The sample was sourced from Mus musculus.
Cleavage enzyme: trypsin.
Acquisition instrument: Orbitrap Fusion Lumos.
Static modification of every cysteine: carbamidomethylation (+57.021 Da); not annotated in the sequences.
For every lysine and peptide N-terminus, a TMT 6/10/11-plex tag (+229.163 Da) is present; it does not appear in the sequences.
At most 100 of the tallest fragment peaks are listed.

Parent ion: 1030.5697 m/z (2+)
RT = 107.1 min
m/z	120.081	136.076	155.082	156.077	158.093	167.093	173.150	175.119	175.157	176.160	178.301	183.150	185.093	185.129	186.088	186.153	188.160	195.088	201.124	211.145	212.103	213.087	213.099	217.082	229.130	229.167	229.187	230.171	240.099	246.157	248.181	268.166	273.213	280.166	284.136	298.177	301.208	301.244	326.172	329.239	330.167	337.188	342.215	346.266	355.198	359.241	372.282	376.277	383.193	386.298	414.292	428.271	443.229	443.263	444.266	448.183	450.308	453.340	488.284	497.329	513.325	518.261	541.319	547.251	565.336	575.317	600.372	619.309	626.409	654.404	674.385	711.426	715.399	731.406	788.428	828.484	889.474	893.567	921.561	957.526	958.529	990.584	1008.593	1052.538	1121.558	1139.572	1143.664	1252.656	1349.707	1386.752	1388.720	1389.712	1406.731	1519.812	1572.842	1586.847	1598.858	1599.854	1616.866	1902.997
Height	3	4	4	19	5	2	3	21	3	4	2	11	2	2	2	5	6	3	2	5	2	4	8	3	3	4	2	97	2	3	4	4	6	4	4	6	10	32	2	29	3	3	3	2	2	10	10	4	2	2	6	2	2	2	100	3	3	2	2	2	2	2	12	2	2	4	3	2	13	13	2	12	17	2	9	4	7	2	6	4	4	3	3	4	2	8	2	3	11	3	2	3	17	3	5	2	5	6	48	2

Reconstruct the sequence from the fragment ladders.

The precursor is at m/z 1030.5697, its charge is 2+, and its neutral mass is 2059.125 Da.

In the y series, reading runs from the C-terminus and begins at water plus a proton (19.018):
y1 175.119: +156.101 = R
y2 246.157: +71.038 = A
y3 359.241: +113.084 = L/I
y4 488.284: +129.043 = E
y5 575.317: +87.033 = S
y6 674.385: +99.068 = V
y7 731.406: +57.021 = G
y8 788.428: +57.022 = G
y9 889.474: +101.046 = T
y10 1052.538: +163.064 = Y
y11 1139.572: +87.034 = S
y12 1252.656: +113.084 = L/I
y13 1349.707: +97.051 = P
y14 1406.731: +57.024 = G
y15 1519.812: +113.081 = L/I
y16 1616.866: +97.054 = P
Beyond the last y ion, up to the whole peptide (MH+): 443.27 = a gap that fits D + V, after taking off the terminal +229.16 (order open)

The b ions, taken from the N-terminus, build up from a proton (1.007):
b1 329.239: +328.232 = V with the terminal +229.16
b2 444.266: +115.027 = D
b3 541.319: +97.053 = P
b4 654.404: +113.085 = L/I
b5 711.426: +57.022 = G
b7 921.561: +210.135 = a gap that fits L/I + P (order open)
b8 1008.593: +87.032 = S
b 1386.752: +378.159 = unidentified residues
b 1572.842: +186.090 = a gap that fits W, or S + V (order open)

Peptide match VDPIGPLSYTGGVSELAR; calc. mass 2059.115 Da. The ladders do not distinguish L from I.

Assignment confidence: 99%
Peak annotations: 444.266 (b2) | 230.171 (cleaved tag) | 1616.866 (y16) | 301.244 (a1) | 329.239 (b1) | 175.119 (y1) | 1406.731 (y14) | 654.404 (b4) | 626.409 (a4) | 541.319 (b3) | 711.426 (b5) | 1349.707 (y13) | 183.150 (PI-28 internal) | 359.241 (y3) | 788.428 (y8) | 1139.572 (y11) | 889.474 (y9) | 1599.854 (y16-17) | 921.561 (b7) | 298.177 (PLS internal) | 211.145 (PI internal) | 1572.842 (b14) | 1598.858 (y16-18) | 158.093 (y1-17) | 268.166 (PIG internal) | 136.076 (Y immonium) | 213.087 (DP internal) | 1052.538 (y10) | 155.082 (GP internal) | 280.166 (PLS-18 internal) | 575.317 (y5) | 229.130 (y2-17) | 1519.812 (y15) | 217.082 (SE internal) | 990.584 (b8-18) | 1389.712 (y14-17) | 1252.656 (y12) | 342.215 (y3-17) | 1008.593 (b8) | 246.157 (y2) | 330.167 (SEL internal) | 1386.752 (b12) | 893.567 (a7) | 674.385 (y6) | 355.198 (GPLS internal) | 383.193 (DPIG internal) | 185.093 (DP-28 internal) | 565.336 (PIGPLS internal) | 488.284 (y4) | 513.325 (a3) | 326.172 (DPI internal) | 518.261 (y10-17^2+) | 731.406 (y7) | 1121.558 (y11-18) | 1388.720 (y14-18) | 185.129 (LA internal) | 619.309 (PLSYTG internal) | 201.124 (LS internal)